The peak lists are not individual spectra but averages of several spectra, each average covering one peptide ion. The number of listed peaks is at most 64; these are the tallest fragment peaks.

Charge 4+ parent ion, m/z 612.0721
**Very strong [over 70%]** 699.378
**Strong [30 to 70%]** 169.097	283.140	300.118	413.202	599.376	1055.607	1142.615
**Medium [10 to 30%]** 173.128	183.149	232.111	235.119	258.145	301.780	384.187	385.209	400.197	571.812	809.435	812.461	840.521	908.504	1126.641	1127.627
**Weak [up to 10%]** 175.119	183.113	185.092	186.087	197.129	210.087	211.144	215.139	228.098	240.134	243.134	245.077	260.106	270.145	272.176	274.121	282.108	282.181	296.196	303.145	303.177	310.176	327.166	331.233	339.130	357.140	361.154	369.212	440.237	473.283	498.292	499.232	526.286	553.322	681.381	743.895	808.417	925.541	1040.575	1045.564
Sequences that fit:
  ISLC[Carbamidomethyl]VGSLEGSTVPHVQQLHQR, 99%
Modifications: carbamidomethylation on C4; Theoretical neutral mass: 2444.2594 Da; Explained intensity: 15%; Residues the ladder does not order: I1-L8, G10-V13
Assigned peaks:
y9 1142.615
y9 2+ 571.812
a2 173.128
y6 809.435
y7 908.504
y1 175.119
b3-H2O 296.196
y13 2+ 743.895
y3 440.237
y2 303.177
y4 553.322
y8 1045.564
b2-H2O 183.113
y14 2+ 808.417
y5 681.381

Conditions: Sample organism: Escherichia coli. Fragmented using HCD.